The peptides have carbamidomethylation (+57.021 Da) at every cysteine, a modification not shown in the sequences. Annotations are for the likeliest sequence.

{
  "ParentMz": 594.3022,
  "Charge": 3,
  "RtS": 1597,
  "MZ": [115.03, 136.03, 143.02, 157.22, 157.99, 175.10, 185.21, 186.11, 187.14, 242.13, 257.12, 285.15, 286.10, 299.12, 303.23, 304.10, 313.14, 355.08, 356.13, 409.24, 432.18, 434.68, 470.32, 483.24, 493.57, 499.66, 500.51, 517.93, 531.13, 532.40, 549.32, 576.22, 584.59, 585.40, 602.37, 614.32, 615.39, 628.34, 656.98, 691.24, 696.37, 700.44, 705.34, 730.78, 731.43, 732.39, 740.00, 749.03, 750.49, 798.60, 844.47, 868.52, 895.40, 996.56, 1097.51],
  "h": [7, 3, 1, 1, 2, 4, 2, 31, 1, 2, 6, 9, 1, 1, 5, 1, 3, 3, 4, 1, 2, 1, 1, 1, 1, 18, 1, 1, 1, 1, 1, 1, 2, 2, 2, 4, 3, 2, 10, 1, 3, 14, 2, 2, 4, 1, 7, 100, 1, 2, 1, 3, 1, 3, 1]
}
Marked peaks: 175.10 (y_1 +R); 303.23 (y_2 +K); 602.37 (y_5 +AVE); 731.43 (y_6 +E); 868.52 (y_7 +H); 996.56 (y_9 +GA); 656.98 (y_13++); 700.44 (y_14++ +S); 749.03 (y_15++ +P); 499.66 (y_15+++); 798.60 (y_16++ +V); 115.03 (b_1 +(carb)-A); 186.11 (b_2 +A); 285.15 (b_3 +V); 585.40 (y_5-NH3); 257.12 (a_3); 732.39 (y_6 isotope)
Best hit: (carb)-AAVPSGASTGAHEAVEKR
Confidence: probable
Alternative assignments: none found
Molecular formula: C73H121N25O27
Calculated monoisotopic mass: 1779.8864 Da
Precursor error: -0.9 ppm
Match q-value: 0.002
Protein match: Enolase (eno, A0A147HUF2)
Position in protein: 35-52
Measured neutral mass: 1779.885 Da
Residues whose order the peaks leave open: G6-T9, G10-A11, A14-E16

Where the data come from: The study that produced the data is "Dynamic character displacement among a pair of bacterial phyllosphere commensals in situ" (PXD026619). Species in the dataset: Rhizobium sp. Leaf68 and Sphingomonas sp. Leaf257. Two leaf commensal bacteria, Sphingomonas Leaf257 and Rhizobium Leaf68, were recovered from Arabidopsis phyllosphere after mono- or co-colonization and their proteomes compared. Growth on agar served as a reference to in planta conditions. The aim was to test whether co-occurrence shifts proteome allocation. Proteins were proteolysed with trypsin. Spectra from Orbitrap Fusion, fragmentation method HCD. Fragment masses are of low resolution, good to about 0.5 m/z.